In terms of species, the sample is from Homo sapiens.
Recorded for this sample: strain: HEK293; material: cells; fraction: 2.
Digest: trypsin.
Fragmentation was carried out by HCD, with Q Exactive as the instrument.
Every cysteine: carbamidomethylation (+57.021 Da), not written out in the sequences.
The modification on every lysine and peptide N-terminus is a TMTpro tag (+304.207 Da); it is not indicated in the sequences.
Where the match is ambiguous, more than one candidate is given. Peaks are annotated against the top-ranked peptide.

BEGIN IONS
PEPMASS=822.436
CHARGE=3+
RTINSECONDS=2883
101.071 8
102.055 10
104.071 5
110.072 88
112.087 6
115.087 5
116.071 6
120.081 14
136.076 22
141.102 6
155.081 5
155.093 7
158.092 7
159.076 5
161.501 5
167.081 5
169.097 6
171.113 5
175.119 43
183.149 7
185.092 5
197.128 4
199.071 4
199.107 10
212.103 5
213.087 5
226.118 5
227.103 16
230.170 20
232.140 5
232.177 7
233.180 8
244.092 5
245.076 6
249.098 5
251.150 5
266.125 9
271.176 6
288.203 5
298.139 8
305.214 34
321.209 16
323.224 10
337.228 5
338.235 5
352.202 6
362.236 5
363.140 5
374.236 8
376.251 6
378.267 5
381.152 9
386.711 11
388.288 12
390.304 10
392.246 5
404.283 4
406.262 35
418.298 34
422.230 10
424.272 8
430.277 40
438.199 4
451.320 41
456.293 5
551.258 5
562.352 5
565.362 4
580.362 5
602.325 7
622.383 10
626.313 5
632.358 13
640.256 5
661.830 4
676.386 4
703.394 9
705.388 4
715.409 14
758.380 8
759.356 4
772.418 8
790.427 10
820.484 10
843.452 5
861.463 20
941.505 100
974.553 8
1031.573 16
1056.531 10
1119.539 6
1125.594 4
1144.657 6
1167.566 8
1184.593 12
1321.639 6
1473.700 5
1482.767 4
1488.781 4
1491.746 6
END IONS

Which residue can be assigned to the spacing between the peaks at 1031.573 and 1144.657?
Gap: 113.084 | Match: leucine or isoleucine (L/I) | Residue mass: 113.084

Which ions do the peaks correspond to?
mz,ion
175.119,y1
288.203,y2
430.277,y4
602.325,y6
715.409,y7
941.505,y9
1056.531,y10
1184.593,y11
1321.639,y12
1491.746,y14
406.262,b1
632.358,b3
703.394,b4
790.427,b5
861.463,b6
974.553,b7
1031.573,b8
1144.657,b9
705.388,b11^2
158.092,y1-17
271.176,y2-17
1167.566,y11-17
772.418,b5-18
843.452,b6-18
378.267,a1
159.076,int(AS)
171.113,int(IG)
185.092,int(DP-28)
199.107,int(PE-28)
213.087,int(DP)
227.103,int(PE)
244.092,int(QD)
251.150,int(LH)
266.125,int(HQ)
298.139,int(PEA)
381.152,int(HQD)
101.071,Q immonium
102.055,E immonium
110.072,H immonium
112.087,R-17 immonium
305.214,intact tag

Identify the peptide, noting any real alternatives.
TPEASAIGLHQDPELGDAALR
Confidence: 0.99
Runners-up: none found

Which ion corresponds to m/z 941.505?
Ion y9 is the peak at m/z 941.505: the last 9 residues (PELGDAALR), charge 1+.

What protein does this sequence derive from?
Phosphatidylinositol-3,5-bisphosphate 3-phosphatase MTMR3 (MTMR3, Q13615), residues 731 to 751.

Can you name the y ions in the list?
y1, y2, y4, y6, y7, y9, y10, y11, y12 and y14.

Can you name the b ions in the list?
b1, b3, b4, b5, b6, b7, b8, b9 and b11.